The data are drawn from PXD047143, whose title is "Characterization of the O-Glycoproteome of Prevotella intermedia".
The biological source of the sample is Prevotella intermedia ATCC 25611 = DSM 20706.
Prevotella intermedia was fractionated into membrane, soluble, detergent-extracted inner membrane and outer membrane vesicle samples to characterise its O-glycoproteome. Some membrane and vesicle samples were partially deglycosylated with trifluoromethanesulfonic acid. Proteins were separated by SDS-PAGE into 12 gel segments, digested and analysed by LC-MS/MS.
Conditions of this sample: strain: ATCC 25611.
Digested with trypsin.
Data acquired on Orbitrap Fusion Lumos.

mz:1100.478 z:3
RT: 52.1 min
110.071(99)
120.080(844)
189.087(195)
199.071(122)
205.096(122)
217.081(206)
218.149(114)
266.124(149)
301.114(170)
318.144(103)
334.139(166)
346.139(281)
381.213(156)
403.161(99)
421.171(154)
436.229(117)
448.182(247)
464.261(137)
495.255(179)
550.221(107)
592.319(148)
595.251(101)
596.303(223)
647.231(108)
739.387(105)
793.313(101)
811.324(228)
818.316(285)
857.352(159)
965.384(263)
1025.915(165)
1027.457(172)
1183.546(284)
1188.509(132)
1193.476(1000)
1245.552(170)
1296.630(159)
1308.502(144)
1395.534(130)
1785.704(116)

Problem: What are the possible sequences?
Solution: DTFGENFIGVGIHQFNQSDPMFC(+119.00)TNYAK
Match confidence: 90%
Runners-up: none

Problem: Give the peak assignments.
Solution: 110.07 (H immonium) | 120.08 (F immonium) | 189.09 (a2) | 199.07 (b2-H2O) | 205.10 (int FG) | 217.08 (b2) | 218.15 (y2) | 266.12 (int HQ) | 301.11 (int GEN) | 334.14 (int FGE) | 346.14 (b3-H2O) | 381.21 (y3) | 403.16 (b4-H2O) | 421.17 (b4) | 436.23 (int GIHQ) | 448.18 (int FGEN) | 495.26 (y4) | 596.30 (y5) | 647.23 (b6-NH3) | 793.31 (b7-H2O) | 811.32 (b7) | 818.32 (y6) | 965.38 (y7) | 1188.51 (y20++) | 1193.48 (y9) | 1308.50 (y10) | 1395.53 (y11)